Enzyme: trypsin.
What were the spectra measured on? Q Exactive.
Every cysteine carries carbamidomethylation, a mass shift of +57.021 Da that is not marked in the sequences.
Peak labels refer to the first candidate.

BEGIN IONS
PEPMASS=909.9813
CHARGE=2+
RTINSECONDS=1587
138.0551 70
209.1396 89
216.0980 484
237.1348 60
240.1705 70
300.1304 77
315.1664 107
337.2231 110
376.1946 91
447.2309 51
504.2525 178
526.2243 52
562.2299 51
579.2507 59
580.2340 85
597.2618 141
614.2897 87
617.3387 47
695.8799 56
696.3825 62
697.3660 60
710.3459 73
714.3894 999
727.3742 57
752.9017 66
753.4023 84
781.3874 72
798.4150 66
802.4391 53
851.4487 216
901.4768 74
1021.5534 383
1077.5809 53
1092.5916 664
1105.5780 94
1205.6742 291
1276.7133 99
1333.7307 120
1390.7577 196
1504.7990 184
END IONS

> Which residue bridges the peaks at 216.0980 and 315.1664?
A gap of 99.0684 fits valine (V), residue mass 99.0684.

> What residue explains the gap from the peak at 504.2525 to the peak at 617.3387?
The spacing of 113.0862 matches leucine or isoleucine (L/I), whose residue mass is 113.0841.

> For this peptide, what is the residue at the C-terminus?
That is arginine (R).

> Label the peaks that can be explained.
376.1946 → y4+
447.2309 → y5+ +A
504.2525 → y6+ +G
617.3387 → y7+ +L
714.3894 → y8+ +P
851.4487 → y9+ +H
1021.5534 → y11+ +IG
1092.5916 → y12+ +A
1205.6742 → y13+ +I
1276.7133 → y14+ +A
1333.7307 → y15+ +G
1390.7577 → y16+ +G
695.8799 → y16++
1504.7990 → y17+ +N
752.9017 → y17++
802.4391 → y18++ +V
216.0980 → b2+ +TN
315.1664 → b3+ +V
614.2897 → b7+
727.3742 → b8+ +I
798.4150 → b9+ +A
1105.5780 → b12+ +IGH
696.3825 → y8-H2O+
697.3660 → y8-NH3+
526.2243 → b6-NH3+
597.2618 → b7-NH3+
710.3459 → b8-NH3+
781.3874 → b9-NH3+
1077.5809 → a12+
901.4768 → precursor-NH3++
300.1304 → internal-NGGA
753.4023 → y17++ isotope

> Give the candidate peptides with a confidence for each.
TNVNGGAIAIGHPLGASGGR
Chance of being right: 99%

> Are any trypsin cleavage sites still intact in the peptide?
No.

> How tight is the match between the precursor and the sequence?
Since the calculated m/z is 909.9821, the error works out to -0.9 ppm.

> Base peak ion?
The peak at m/z 714.3894 comes from y8+, that is, the last 8 residues (PLGASGGR), charge 1+.

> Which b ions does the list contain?
b2, b3, b7, b8, b9 and b12.